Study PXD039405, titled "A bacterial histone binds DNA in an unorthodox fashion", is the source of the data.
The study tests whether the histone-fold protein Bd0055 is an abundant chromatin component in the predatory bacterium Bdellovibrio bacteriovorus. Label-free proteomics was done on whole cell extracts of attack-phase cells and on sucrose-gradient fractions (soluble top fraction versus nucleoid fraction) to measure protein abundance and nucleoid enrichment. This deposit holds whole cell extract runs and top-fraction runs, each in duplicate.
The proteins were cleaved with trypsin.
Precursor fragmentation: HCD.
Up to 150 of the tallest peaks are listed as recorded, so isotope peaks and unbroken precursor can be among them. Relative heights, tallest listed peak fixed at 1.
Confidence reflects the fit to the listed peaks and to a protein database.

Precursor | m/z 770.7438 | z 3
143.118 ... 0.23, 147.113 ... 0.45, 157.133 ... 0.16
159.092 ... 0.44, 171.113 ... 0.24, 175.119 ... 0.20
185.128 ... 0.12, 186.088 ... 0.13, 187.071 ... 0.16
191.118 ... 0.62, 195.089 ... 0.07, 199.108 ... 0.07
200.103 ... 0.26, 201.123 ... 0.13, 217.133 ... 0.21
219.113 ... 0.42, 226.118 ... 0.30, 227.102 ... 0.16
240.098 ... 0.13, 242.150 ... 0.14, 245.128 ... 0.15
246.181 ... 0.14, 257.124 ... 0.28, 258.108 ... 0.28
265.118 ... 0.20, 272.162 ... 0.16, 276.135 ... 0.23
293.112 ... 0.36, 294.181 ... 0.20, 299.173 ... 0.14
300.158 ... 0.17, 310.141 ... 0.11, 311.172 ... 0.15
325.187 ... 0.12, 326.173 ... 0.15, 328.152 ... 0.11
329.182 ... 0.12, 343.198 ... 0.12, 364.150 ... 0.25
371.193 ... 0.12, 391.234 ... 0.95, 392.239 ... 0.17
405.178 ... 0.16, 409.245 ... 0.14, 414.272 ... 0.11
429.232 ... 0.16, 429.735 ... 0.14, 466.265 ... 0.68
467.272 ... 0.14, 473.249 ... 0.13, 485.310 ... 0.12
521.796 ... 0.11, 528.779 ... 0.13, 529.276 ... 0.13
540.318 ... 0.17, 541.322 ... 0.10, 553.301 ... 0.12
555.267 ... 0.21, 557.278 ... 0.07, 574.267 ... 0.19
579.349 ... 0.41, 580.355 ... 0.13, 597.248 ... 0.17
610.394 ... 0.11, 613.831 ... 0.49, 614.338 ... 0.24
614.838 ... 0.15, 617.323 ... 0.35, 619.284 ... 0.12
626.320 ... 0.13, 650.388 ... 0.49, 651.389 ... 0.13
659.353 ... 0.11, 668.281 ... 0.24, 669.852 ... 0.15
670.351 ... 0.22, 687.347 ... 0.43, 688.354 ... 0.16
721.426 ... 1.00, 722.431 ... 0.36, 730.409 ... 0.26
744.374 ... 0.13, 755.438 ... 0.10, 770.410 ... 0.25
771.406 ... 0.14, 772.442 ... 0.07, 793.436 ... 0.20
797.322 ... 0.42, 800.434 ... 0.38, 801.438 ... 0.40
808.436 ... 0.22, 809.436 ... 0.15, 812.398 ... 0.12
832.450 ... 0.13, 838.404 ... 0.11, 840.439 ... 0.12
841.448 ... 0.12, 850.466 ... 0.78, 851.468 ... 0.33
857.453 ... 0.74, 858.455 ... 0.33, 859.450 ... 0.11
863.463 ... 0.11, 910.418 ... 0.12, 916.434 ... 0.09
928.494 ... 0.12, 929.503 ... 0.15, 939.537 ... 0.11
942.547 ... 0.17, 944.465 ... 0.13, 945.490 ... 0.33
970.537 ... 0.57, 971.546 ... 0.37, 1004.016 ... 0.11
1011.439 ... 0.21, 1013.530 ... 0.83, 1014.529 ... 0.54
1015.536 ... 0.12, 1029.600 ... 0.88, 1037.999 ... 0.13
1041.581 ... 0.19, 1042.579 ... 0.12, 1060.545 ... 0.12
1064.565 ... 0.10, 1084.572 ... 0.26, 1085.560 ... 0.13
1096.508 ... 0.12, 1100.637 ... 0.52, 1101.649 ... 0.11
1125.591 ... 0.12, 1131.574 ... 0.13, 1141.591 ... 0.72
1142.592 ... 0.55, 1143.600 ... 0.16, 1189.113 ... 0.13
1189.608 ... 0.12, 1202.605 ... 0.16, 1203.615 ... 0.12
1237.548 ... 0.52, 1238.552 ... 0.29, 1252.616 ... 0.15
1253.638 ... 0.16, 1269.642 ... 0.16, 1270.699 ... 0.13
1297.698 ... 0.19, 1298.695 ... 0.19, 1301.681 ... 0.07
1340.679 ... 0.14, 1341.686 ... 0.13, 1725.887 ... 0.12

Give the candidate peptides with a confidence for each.
IGIGAQM[Oxidation]IGIAQGAYEAALGYVK 99%

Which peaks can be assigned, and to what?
[(143.118, "a2"), (147.113, "y1"), (171.113, "b2"), (242.150, "internal IGA"), (246.181, "y2"), (257.124, "internal GAQ"), (299.173, "internal GIGA"), (364.150, "internal AYE"), (391.234, "y3-H2O"), (392.239, "y3-H2O 13C"), (409.245, "y3"), (466.265, "y4"), (467.272, "y4 13C"), (540.318, "b6"), (541.322, "b6 13C"), (579.349, "y5"), (580.355, "y5 13C"), (626.320, "y12-H2O^2+"), (650.388, "y6"), (651.389, "y6 13C"), (659.353, "a7"), (687.347, "b7"), (688.354, "b7 13C"), (721.426, "y7"), (722.431, "y7 13C"), (772.442, "a8"), (800.434, "b8"), (832.450, "y8-H2O"), (840.439, "b9-NH3"), (841.448, "b9-NH3 13C"), (850.466, "y8"), (851.468, "y8 13C"), (857.453, "b9"), (858.455, "b9 13C"), (942.547, "a10"), (970.537, "b10"), (971.546, "b10 13C"), (1013.530, "y9"), (1014.529, "y9 13C"), (1015.536, "y9 13C2"), (1041.581, "b11"), (1042.579, "b11 13C"), (1084.572, "y10"), (1141.591, "y11"), (1142.592, "y11 13C"), (1143.600, "y11 13C2"), (1252.616, "y12-NH3"), (1269.642, "y12"), (1297.698, "b14"), (1298.695, "b14 13C"), (1340.679, "y13"), (1341.686, "y13 13C")]

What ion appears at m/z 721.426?
m/z 721.426 is labelled y7, which refers to the last 7 residues (AALGYVK), charge 1+.

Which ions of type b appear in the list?
b2, b6, b7, b8, b9, b10, b11 and b14.

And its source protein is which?
Short/branched chain specific acyl-CoA dehydrogenase, mitochondrial (AZI85_09590, A0A150WE35, Bdellovibrio bacteriovorus), residues 252 to 274; the same sequence is also encoded elsewhere (other genes: 2).

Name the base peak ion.
Assignment for m/z 721.426: y7, i.e. the last 7 residues (AALGYVK), charge 1+.